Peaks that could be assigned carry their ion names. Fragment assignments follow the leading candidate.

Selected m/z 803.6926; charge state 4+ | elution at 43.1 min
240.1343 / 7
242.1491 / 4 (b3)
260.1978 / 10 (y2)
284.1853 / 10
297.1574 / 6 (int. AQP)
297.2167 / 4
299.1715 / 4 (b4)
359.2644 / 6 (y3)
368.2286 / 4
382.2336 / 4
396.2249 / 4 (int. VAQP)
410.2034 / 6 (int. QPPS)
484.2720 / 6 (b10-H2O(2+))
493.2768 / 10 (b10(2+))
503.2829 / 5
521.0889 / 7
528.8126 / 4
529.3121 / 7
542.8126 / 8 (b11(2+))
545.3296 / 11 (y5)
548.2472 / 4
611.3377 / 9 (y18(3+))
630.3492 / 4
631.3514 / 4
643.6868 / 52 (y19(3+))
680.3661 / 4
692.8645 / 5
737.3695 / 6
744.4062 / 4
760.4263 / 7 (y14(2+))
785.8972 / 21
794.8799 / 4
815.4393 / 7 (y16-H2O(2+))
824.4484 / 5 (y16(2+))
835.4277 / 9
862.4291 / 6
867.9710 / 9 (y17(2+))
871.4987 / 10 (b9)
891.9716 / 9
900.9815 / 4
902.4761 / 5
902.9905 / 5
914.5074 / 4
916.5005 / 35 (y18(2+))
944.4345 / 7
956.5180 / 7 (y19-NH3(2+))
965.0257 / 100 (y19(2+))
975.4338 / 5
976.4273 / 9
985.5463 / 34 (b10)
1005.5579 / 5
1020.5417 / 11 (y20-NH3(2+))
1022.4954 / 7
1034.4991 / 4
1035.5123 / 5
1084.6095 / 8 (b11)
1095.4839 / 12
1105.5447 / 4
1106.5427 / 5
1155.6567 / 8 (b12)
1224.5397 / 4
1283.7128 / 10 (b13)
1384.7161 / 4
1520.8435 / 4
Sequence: GIAGTKPVFNVAQPPSGAPVERPLPADADVLK
Est. probability: 85%
Next best: other (confidence 15%)
Formula: C145H235N39O43
Source protein: Lipoprotein (MXAN_5315, Q1D1K7)
Position in protein: 194-225
Protein's organism: Myxococcus xanthus

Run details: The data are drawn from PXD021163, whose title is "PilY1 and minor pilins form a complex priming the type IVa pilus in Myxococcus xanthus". The origin of the sample is Myxococcus xanthus DK 1622. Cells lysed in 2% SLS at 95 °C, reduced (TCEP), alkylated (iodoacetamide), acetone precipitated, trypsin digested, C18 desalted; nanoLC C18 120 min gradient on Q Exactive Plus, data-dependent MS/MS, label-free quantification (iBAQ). Protein cleavage by trypsin.